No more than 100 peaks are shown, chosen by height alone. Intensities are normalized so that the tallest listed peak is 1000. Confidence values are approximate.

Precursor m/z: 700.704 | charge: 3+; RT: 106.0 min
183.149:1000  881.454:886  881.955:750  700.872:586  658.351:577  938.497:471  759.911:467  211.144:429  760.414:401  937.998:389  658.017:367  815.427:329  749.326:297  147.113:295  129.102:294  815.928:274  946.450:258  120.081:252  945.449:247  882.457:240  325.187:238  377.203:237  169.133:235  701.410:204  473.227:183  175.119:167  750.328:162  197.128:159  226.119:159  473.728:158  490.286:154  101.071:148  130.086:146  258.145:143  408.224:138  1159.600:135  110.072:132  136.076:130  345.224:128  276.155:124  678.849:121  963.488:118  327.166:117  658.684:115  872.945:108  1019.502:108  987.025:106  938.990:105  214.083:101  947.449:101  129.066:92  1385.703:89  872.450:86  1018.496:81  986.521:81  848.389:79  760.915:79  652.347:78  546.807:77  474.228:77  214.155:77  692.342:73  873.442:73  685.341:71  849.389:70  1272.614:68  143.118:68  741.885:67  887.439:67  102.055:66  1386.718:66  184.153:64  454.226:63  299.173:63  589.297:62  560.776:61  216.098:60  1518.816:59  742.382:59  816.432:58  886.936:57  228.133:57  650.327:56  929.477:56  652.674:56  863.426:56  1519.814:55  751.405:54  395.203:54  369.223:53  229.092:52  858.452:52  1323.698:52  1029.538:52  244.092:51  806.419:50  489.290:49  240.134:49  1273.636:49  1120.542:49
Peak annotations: 147.113 y1, 276.155 y2, 377.203 y3, 490.286 y4, 489.290 y8++, 546.807 y9++, 1518.816 y13, 759.911 y13++, 881.454 y15++, 937.998 y16++, 986.521 y17++, 658.017 y17+++, 129.066 b2, 226.119 b3, 129.102 y1-H2O, 130.086 y1-NH3, 258.145 y2-H2O, 751.405 y13-NH3++, 815.427 y14-H2O++, 872.450 y15-H2O++, 872.945 y15-NH3++, 929.477 y16-NH3++, 101.071 a2, 325.187 int(PLN), 454.226 int(PLNT[Formyl]), 102.055 E immonium, 120.081 F immonium, 658.351 y17+++ 13C, 658.684 y17+++ 13C2, 760.414 y13++ 13C, 760.915 y13++ 13C2, 815.928 y14-H2O++ 13C, 816.432 y14-H2O++ 13C2, 873.442 y15-NH3++ 13C, 881.955 y15++ 13C, 882.457 y15++ 13C2, 938.497 y16++ 13C, 987.025 y17++ 13C, 1519.814 y13 13C
Match: GAPLNT[Formyl]PVTEDRFAILTEK
P(correct): 90%
Modified residues: formylation on T6
Formula: C93H150N24O31
Calculated mass: 2099.0899 Da
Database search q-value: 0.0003
Protein match: Electron transfer flavoprotein-ubiquinone oxidoreductase, mitochondrial (Etfdh, Q921G7)
Taxon: Mus musculus
Measured neutral mass: 2099.090 Da

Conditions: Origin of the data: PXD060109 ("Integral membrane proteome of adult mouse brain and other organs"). The sample was sourced from Mus musculus. The sample: genotype: wild type; material: heart; extract: integral membrane fraction (carbonate-extracted); time: adult. The protein sample was treated with trypsin for digestion.